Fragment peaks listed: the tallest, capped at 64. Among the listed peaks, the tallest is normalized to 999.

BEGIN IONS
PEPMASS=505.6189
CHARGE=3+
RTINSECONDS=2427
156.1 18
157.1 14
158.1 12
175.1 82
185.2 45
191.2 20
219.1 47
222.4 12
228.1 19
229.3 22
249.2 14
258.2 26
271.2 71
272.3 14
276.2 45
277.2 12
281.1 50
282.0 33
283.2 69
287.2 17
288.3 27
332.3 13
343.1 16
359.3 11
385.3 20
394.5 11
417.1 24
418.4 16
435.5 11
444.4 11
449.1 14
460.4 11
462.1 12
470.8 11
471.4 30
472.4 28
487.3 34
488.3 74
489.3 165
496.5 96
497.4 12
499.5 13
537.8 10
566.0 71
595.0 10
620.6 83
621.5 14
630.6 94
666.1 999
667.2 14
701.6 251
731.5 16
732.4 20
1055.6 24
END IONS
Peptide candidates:
1) IAAEGLTAVAVKDEK, very high
Modified residues: none; Precursor mass error: -0.2 ppm; Share of listed intensity explained: 57%; Backbone bonds with an ion: 5 of 14; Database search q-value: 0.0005; Source protein: Elongation factor Ts (tsf, A0A1M5YT49); Taxon: Butyrivibrio fibrisolvens; Order not fixed by the main ion series: G5-D13, E14-K15
Peak labels: y2 at 276.2 | y11^2 at 566.0 | y12^2 at 630.6 | y13^2 at 666.1 | y14^2 at 701.6 | b2 at 185.2 | b4 at 385.3 | b13^2 at 620.6 | y2-H2O at 258.2 | y10-H2O at 1055.6

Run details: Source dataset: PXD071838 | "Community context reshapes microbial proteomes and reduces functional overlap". Cleaved with trypsin. Precursor fragmentation: CID. The fragment scans are low resolution (about ±0.5 m/z).